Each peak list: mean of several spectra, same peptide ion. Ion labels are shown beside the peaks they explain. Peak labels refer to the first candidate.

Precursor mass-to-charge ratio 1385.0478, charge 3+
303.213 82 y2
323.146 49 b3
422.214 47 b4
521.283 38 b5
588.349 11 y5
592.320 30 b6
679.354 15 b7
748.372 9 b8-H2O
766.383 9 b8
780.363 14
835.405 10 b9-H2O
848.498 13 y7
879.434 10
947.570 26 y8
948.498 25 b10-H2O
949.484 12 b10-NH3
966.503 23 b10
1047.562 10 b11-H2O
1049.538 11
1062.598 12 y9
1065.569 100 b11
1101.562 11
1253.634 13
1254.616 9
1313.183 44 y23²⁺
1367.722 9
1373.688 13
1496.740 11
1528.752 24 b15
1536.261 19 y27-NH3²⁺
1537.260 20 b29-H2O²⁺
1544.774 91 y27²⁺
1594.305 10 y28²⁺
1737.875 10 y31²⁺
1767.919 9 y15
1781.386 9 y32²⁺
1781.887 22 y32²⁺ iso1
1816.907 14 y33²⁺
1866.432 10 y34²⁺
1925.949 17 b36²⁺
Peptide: GHQVVASSSLVPHNDPTLLFTNAGMNQFKDVFLGLDKR (strong)
Modifications: none
Molecular formula: C185H290N52O55S
Cleavages seen: 15 of 37
Protein: Alanine--tRNA ligase (alaS, P00957)
Organism: Escherichia coli
Residues the ladder does not order: G1-Q3, S9-L10, P12-D15, P16-A23, G24-K29, F32-L33, G34-D36, K37-R38

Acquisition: Source organism: Escherichia coli. Peptide fragmentation: HCD.